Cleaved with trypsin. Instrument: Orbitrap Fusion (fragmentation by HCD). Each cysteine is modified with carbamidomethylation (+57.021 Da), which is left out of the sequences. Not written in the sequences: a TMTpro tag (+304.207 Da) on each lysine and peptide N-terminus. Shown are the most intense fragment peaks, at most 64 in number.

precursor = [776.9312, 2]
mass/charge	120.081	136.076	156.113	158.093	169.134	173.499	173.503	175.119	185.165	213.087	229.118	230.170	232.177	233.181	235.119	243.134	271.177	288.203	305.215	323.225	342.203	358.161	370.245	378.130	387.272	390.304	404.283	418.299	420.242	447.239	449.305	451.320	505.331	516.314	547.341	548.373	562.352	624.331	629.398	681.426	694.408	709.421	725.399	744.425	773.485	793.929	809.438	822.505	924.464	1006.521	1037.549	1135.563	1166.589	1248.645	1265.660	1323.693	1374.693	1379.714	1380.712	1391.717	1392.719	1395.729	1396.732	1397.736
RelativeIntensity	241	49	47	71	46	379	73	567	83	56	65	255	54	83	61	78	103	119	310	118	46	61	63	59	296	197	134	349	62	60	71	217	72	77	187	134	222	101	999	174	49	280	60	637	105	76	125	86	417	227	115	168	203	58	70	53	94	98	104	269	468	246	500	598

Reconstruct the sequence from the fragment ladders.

Charge 2+ and m/z 776.9312 put the neutral mass of the precursor at 1551.848 Da.

With water plus a proton (19.018) as the starting point, the y ladder from the C-terminus reads:
y1 175.119: +156.101 = R
y2 288.203: +113.084 = L/I
y3 387.272: +99.069 = V
y4 516.314: +129.042 = E
y5 629.398: +113.084 = L/I
y6 744.425: +115.027 = D
y8 1006.521: +262.096 = a gap (could be D + F, or M + M, in either order)
y9 1135.563: +129.042 = E
Beyond the last y ion, up to the whole peptide (MH+): 417.29 = L/I with the terminal +304.21

b series, N-terminal end first, starting from the mass of a proton (1.007):
b1 418.299: +417.292 = L/I with the terminal +304.21
b2 547.341: +129.042 = E
b3 694.408: +147.067 = F
b4 809.438: +115.030 = D
b5 924.464: +115.026 = D
b6 1037.549: +113.085 = L/I
b7 1166.589: +129.040 = E
b8 1265.660: +99.071 = V
Mass difference, last b ion to MH+ minus H2O: 269.18 = a gap (could be L/I + R, in either order)

The peptide comes out as IEFDDLEVIR, calculated mass 1551.847 Da. The ladders do not distinguish L from I.

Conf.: confident, 99%
Ions assigned: [(175.119, "y1 +R"), (288.203, "y2 +I"), (387.272, "y3 +V"), (516.314, "y4 +E"), (629.398, "y5 +L"), (744.425, "y6 +D"), (1006.521, "y8 +FD"), (1135.563, "y9 +E"), (418.299, "b1 +I"), (547.341, "b2 +E"), (694.408, "b3 +F"), (809.438, "b4 +D"), (924.464, "b5 +D"), (1037.549, "b6 +L"), (1166.589, "b7 +E"), (1265.660, "b8 +V"), (158.093, "y1-NH3"), (271.177, "y2-NH3"), (370.245, "y3-NH3"), (390.304, "a1"), (229.118, "DL internal"), (243.134, "LE internal"), (342.203, "LEV internal"), (358.161, "DLE internal"), (378.130, "FDD internal"), (120.081, "imm F"), (305.215, "whole tag")]